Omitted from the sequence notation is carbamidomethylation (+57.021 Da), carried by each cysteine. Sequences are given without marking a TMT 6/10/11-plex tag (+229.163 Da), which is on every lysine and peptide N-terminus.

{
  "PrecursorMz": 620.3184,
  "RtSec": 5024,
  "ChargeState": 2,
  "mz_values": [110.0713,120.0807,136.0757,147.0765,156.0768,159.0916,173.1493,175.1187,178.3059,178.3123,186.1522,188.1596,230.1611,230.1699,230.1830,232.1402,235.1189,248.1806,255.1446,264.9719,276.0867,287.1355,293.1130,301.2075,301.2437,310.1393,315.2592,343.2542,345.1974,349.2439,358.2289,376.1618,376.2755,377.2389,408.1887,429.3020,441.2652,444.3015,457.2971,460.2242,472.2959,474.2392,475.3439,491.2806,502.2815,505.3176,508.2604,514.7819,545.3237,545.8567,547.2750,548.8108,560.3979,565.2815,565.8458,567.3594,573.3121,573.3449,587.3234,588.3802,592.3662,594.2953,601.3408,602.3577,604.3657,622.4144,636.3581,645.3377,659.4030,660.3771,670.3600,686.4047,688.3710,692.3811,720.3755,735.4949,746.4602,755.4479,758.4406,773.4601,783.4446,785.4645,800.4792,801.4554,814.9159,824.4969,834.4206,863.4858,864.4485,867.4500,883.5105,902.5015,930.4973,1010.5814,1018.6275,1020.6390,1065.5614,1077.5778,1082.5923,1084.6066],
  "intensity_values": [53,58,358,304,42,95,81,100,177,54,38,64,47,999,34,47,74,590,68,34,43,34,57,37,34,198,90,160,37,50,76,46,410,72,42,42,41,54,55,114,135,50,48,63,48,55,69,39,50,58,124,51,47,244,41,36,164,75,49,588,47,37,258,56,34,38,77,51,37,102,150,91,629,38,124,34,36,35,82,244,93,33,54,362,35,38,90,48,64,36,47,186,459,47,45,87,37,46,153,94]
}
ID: LEESLEYQ 99%
Modifications: only the fixed ones | Monoisotopic mass: 1238.6233 Da | Error: -0.9 ppm | Bonds covered: 7 of 7 | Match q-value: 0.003 | Organism: Mus musculus | Termini: one end was not made by the enzyme
Peak assignments: 136.0757 Imm-Y, 147.0765 y1, 230.1699 whole tag, 293.1130 y2-NH3, 310.1393 y2, 315.2592 a1, 343.2542 b1, 444.3015 a2, 472.2959 b2, 573.3449 a3, 601.3408 b3, 660.3771 a4, 670.3600 b4-H2O, 688.3710 b4, 773.4601 a5, 783.4446 b5-H2O, 801.4554 b5, 902.5015 a6, 930.4973 b6

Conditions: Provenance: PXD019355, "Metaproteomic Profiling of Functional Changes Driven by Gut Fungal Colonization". The origin of the sample is Mus musculus. Recorded for this sample: material: jejunal tissue. The protease used was trypsin. Spectra from Orbitrap Fusion Lumos, fragmentation method HCD.